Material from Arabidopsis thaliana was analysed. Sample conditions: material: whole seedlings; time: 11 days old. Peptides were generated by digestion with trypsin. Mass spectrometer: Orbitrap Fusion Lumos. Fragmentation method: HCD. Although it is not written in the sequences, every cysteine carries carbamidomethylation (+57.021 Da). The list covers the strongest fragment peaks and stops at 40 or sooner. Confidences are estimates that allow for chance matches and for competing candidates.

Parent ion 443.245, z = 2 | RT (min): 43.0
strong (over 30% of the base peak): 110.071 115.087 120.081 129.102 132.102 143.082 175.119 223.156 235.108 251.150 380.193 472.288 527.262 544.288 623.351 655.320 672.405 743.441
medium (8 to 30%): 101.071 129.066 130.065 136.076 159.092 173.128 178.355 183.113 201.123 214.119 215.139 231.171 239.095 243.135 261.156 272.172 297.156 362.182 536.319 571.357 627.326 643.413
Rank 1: HIEFQVL, 98%
Monoisotopic mass: 884.4756 Da
Share of listed intensity explained: 39%
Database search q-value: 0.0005
Observed mass: 884.475 Da
Order taken from the database: H1-I2
Labelled peaks:
  101.071 immonium Q
  110.071 immonium H
  120.081 immonium F
  132.102 y1
  223.156 a2
  231.171 y2
  251.150 b2
  362.182 b3-H2O
  380.193 b3
  527.262 b4
  627.326 a5
  655.320 b5